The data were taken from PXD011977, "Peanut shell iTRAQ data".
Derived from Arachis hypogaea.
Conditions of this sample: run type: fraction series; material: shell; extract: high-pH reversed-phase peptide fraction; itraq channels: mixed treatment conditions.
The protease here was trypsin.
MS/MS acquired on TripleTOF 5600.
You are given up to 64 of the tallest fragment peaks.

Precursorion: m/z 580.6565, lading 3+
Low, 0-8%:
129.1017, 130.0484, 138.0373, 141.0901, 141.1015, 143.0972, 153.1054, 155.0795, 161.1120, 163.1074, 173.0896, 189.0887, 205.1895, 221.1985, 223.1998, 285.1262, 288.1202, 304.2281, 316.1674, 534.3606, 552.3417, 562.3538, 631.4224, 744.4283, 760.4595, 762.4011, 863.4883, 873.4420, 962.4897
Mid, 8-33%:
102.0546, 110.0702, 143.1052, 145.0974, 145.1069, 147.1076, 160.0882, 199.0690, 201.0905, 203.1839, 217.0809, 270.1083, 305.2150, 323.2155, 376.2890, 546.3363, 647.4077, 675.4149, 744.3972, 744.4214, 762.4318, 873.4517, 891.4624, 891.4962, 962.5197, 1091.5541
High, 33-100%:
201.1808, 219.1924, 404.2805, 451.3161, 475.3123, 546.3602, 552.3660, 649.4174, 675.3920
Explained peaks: Imm-E = 102.0546, internal ES-CO = 189.0887, internal ES-H2O = 199.0690, internal ES = 217.0809, internal AES-H2O = 270.1083, internal AES = 288.1202, whole tag = 305.2150, a1 = 376.2890, b1 = 404.2805, y1 = 451.3161, b2 = 475.3123, y2-H2O = 534.3606, b3 = 546.3602, y2 = 552.3660, y3 = 649.4174, b4 = 675.3920, b5-H2O = 744.4214, y4-H2O = 760.4595, b5 = 762.4318, b6-H2O = 873.4517, b6 = 891.4624, b7 = 962.5197, b8 = 1091.5541
Interpretation: (+304.21)-VAAESEAEPTK(+304.21)
Estimated probability: 0.99
Alternatives: n/a
PTMs: an iTRAQ 8-plex tag on the N-terminus and an iTRAQ 8-plex tag on K11
Molecular formula: C61[13C]14H126N18[15N]2O26
Order not fixed by the main ion series: none